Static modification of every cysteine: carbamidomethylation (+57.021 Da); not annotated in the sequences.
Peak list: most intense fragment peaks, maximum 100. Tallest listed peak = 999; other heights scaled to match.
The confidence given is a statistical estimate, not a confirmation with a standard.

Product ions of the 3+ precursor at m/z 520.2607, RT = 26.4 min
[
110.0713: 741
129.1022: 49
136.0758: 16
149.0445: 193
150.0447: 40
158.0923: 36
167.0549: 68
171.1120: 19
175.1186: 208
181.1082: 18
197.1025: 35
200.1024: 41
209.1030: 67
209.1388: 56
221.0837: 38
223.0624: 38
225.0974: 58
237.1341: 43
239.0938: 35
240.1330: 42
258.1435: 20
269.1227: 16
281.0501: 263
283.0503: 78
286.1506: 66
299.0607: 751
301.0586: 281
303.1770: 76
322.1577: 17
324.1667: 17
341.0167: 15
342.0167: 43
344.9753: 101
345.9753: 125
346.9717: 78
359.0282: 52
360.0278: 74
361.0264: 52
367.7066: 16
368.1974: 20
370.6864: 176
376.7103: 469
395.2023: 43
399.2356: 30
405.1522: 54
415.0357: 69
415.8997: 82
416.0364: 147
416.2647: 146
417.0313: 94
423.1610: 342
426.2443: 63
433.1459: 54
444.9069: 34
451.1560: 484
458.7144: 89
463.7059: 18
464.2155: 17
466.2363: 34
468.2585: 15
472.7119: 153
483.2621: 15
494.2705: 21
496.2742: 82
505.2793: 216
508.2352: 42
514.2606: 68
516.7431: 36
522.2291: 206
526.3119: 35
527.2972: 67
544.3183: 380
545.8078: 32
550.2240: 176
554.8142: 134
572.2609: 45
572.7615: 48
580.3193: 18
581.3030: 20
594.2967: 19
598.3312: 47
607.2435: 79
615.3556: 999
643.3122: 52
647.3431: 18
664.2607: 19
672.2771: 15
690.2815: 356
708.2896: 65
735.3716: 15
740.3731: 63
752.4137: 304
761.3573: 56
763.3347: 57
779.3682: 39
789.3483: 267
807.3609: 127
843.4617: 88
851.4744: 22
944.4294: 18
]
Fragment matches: y_1 +R (175.12); y_2 +Q (303.18); y_3 +L (416.26); y_4 +Q (544.32); y_5 +A (615.36); y_6 +H (752.41); y_6²⁺ (376.71); y_7 +V (851.47); y_7²⁺ (426.24); y_9²⁺ +GT (505.28); y_10²⁺ +V (554.81); y_11³⁺ +H (415.90); y_12³⁺ +S (444.91); b_4 (451.16); b_5 +V (550.22); b_6 +G (607.24); b_7 +T (708.29); b_8 +V (807.36); b_9²⁺ +H (472.71); b_10²⁺ +A (508.24); b_11²⁺ +Q (572.26); y_1-NH3 (158.09); y_2-NH3 (286.15); y_3-NH3 (399.24); y_4-H2O (526.31); y_4-NH3 (527.30); y_5-NH3 (598.33); y_6-NH3²⁺ (368.20); y_8-NH3²⁺ (468.26); y_9-H2O²⁺ (496.27); y_10-H2O²⁺ (545.81); b_4-H2O (433.15); b_7-H2O (690.28); b_8-H2O (789.35); b_9-H2O²⁺ (463.71); a_4 (423.16); a_5 (522.23); a_8 (779.37); p-H2O³⁺ (514.26); int(HA-CO) (181.11); int(SH-CO) (197.10); int(AQ) (200.10); int(HA) (209.10); int(HV-CO) (209.14); int(SH) (225.10); int(HV) (237.13); int(VGT-H2O) (240.13); int(VGT) (258.14); int(SHV) (324.17); int(HVGT) (395.20); H immonium (110.07); b_11²⁺ 13C (572.76)
Top hit: (pyro)-QDSHVGTVHAQLQR
Confidence: almost certain, 99%
Modified residues: cyclisation to pyroglutamate on the N-terminus | Formula: C65H103N23O22 | Monoisotopic mass: 1557.7648 Da | Precursor error: -2.9 ppm | Explained intensity: 67% | Species: Homo sapiens | Neutral mass: 1557.760 Da | Residues whose order the peaks leave open: Q1-D2

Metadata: Species sampled: Homo sapiens. Proteins were subjected to digestion with trypsin. Spectra were acquired by HCD fragmentation.